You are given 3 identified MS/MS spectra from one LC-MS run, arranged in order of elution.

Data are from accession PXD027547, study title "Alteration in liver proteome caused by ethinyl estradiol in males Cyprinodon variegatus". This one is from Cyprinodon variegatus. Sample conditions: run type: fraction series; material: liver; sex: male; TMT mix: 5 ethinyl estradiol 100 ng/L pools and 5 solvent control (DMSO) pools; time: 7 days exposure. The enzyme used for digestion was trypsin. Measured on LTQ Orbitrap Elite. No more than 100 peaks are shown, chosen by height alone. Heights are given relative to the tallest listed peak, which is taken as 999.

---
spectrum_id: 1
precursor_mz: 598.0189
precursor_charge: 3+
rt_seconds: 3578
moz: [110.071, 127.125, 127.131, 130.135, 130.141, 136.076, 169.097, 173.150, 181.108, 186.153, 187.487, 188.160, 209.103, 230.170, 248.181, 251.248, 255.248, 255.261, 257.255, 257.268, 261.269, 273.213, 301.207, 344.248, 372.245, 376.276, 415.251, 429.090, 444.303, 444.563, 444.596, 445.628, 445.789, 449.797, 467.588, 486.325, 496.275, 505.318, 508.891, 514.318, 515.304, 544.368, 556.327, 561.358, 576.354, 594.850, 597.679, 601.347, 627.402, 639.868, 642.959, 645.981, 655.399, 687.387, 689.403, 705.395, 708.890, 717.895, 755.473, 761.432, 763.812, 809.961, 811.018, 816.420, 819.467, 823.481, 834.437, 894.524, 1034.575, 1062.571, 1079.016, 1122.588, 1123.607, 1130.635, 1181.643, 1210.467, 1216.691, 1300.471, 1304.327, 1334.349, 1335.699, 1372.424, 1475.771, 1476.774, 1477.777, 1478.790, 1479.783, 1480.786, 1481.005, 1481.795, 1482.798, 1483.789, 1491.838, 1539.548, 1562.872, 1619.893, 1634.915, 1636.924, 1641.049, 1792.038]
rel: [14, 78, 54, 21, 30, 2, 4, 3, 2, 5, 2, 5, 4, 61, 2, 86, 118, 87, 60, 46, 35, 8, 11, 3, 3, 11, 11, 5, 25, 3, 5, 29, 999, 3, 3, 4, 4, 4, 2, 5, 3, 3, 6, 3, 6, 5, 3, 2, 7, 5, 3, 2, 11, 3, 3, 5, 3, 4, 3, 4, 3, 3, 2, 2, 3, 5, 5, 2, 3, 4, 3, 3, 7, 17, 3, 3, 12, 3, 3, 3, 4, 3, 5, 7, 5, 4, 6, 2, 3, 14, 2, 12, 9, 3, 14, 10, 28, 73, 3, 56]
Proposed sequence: [+229.1629]-ANVSK[+229.1629]EEAEK[+229.1629]
ID confidence: 0.90
Other possibilities: none
Peak labels: 127.13 reporter, 127.13 reporter, 130.14 reporter, 130.14 reporter, 230.17 intact tag, 273.21 a1, 301.21 b1, 376.28 y1, 415.25 b2, 486.33 a3, 505.32 y2, 514.32 b3, 576.35 y3, 601.35 b4, 639.87 y7^2, 687.39 y4-H2O, 689.40 y8^2, 705.40 y4, 708.89 b9^2, 816.42 y5-H2O, 834.44 y5, 1216.69 b7, 1491.84 y9, 1792.04 precursor

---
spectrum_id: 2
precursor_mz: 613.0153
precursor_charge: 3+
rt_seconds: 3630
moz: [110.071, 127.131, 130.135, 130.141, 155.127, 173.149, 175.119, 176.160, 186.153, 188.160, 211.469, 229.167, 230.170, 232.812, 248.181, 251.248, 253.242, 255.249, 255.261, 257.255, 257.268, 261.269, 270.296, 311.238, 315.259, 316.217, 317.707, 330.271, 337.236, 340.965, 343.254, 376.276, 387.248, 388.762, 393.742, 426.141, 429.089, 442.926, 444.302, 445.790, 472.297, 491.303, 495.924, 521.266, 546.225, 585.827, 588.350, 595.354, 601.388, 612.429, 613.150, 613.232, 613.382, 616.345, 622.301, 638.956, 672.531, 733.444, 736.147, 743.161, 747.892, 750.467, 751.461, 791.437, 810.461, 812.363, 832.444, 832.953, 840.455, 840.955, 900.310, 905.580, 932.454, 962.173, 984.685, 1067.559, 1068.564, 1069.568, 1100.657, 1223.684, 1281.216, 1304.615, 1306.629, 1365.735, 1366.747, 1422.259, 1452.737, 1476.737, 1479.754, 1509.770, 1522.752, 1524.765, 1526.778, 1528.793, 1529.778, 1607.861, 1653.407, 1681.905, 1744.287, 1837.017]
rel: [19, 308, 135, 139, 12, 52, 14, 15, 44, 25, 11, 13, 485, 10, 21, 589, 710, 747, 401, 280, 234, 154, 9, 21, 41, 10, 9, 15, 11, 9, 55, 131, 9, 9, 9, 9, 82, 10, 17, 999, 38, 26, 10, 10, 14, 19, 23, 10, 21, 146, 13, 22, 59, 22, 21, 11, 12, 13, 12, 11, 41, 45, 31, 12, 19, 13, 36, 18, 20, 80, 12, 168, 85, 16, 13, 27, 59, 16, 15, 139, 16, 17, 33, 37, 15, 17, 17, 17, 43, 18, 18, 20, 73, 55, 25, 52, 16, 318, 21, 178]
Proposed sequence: [+229.1629]-LEGSSNDGK[+229.1629]DK[+229.1629]
ID confidence: 0.90
Other possibilities: none
Peak labels: 127.13 reporter, 130.14 reporter, 130.14 reporter, 230.17 intact tag, 315.26 a1, 343.25 b1, 376.28 y1, 444.30 a2, 472.30 b2, 491.30 y2, 616.35 b4, 747.89 y10^2, 905.58 y4, 932.45 b7, 1365.74 y9, 1366.75 y9+i, 1837.02 precursor

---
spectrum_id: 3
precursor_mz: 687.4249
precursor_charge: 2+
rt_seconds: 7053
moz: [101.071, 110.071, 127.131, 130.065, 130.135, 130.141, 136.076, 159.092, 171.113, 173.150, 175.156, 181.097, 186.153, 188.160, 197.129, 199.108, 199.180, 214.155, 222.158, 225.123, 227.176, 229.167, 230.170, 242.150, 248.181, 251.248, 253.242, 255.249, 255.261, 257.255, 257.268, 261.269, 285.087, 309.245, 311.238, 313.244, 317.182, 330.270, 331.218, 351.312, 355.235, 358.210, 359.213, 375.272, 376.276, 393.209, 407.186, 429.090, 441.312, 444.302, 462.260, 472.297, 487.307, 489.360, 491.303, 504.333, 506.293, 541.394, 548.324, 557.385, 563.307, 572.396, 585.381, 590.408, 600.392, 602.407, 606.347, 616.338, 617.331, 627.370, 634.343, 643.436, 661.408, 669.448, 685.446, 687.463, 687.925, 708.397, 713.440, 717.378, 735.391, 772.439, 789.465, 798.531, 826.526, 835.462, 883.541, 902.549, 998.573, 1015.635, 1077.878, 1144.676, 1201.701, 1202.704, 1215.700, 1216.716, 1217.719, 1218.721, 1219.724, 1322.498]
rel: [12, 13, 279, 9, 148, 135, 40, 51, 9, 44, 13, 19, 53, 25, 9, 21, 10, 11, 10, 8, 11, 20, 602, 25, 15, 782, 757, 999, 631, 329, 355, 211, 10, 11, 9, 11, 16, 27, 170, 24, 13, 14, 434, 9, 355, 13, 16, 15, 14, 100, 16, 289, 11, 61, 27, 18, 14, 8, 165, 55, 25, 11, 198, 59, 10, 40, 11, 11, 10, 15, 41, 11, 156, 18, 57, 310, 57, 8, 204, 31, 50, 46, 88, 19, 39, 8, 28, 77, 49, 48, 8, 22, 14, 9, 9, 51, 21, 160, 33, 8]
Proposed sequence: [+229.1629]-ELLQLGDK[+229.1629]
ID confidence: 0.99
Other possibilities: none
Peak labels: 101.07 immonium Q, 127.13 reporter, 130.14 reporter, 130.14 reporter, 230.17 intact tag, 331.22 a1, 355.24 int(LLQ), 359.21 b1, 376.28 y1, 444.30 a2, 472.30 b2, 491.30 y2, 548.32 y3, 557.39 a3, 585.38 b3, 661.41 y4, 685.45 a4, 713.44 b4, 772.44 y5-NH3, 789.47 y5, 798.53 a5, 826.53 b5, 883.54 b6, 902.55 y6, 998.57 b7, 1015.64 y7